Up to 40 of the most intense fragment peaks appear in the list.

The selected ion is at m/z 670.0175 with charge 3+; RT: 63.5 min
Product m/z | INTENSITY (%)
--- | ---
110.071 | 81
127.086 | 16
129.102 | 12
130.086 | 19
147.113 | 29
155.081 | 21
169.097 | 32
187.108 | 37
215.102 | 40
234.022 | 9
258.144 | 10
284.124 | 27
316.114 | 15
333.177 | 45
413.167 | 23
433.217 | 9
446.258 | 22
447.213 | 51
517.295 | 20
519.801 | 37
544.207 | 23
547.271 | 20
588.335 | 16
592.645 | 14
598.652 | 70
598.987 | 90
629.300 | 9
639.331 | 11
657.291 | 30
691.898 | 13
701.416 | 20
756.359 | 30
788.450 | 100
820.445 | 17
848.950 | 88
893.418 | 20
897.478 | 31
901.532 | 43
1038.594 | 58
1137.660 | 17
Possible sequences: {"VDPGEEMLVHISLAALGEK": 0.99}
PTMs: none
Formula: C88H146N22O29S
Monoisotopic mass: 2007.0347 Da
Matched intensity: 83%
Backbone bonds with an ion: 13 of 18
Order not fixed by the main ion series: V1-D2, E5-L8, G17-E18
Peak identities:
147.113	y1
333.177	y3
446.258	y4
517.295	y5
588.335	y6
701.416	y7
788.450	y8
901.532	y9
1038.594	y10
519.801	y10²⁺
1137.660	y11
820.445	y15²⁺
848.950	y16²⁺
897.478	y17²⁺
598.652	y17³⁺
215.102	b2
129.102	y1-H2O
130.086	y1-NH3
258.144	y2-H2O
187.108	a2
127.086	int(PG-CO)
155.081	int(PG)
284.124	int(PGE)
316.114	int(GEE)
413.167	int(PGEE)
544.207	int(PGEEM)
657.291	int(PGEEML)
110.071	imm. H
598.987	y17³⁺ 13C

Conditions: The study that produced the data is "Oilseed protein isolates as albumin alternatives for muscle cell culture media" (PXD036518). Recorded for this sample: organism: Brassica napus; material: rapeseed protein isolate; extract: alkaline extraction, acid precipitation, soluble at pH 7.2, ultrafiltration 3 kDa. Proteins were subjected to digestion with trypsin. The instrument was Orbitrap Exploris 480, and the fragmentation method was HCD.